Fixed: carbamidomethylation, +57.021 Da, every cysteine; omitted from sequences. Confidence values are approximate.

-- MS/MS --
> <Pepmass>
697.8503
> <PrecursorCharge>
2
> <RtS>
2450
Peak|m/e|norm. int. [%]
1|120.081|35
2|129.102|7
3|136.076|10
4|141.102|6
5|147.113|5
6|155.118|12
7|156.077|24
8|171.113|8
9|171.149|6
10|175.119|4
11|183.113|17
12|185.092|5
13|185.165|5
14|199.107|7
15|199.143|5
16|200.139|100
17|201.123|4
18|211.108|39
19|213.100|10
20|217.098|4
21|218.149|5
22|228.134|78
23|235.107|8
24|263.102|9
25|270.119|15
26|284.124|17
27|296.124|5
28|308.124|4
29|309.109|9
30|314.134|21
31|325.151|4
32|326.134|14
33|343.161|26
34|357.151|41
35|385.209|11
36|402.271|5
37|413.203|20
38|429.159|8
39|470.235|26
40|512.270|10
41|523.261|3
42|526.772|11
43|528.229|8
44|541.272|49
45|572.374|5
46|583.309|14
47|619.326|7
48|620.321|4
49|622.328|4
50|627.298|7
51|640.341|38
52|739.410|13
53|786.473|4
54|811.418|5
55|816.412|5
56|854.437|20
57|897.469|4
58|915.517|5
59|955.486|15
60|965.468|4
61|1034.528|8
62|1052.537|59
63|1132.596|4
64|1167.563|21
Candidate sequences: {"NLDPTDVVALSGGH": 0.99}
Monoisotopic mass: 1393.6838 Da | Error: +1.6 ppm | Intensity explained: 71% | Bonds covered: 10 of 13 | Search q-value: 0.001 | Protein's organism: Olea europaea | Specificity: one end was not made by the enzyme
What each peak is: {"y1": 156.077, "int(VA)": 171.113, "int(VV-CO)": 171.149, "int(LS-H2O)": 183.113, "int(PT)": 199.107, "int(VV)": 199.143, "a2": 200.139, "int(LS)": 201.123, "b2-NH3": 211.108, "y2": 213.100, "b2": 228.134, "y3": 270.119, "int(DPT-H2O)": 296.124, "int(DPT)": 314.134, "b3-H2O": 325.151, "b3-NH3": 326.134, "b3": 343.161, "y4": 357.151, "int(DVVA)": 385.209, "int(PTDV)": 413.203, "int(DPTD)": 429.159, "y5": 470.235, "int(PTDVV)": 512.270, "y11²⁺": 526.772, "int(PTDVVA)": 583.309, "y7-H2O": 622.328, "y7": 640.341, "y8": 739.410, "y10": 955.486, "y11-H2O": 1034.528, "y11": 1052.537, "y12": 1167.563}

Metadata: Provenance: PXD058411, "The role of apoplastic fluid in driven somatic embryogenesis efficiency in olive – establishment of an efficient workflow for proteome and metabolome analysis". The sample comes from Olea europaea subsp. europaea. The enzyme used for digestion was trypsin. Acquired on Orbitrap Exploris 240.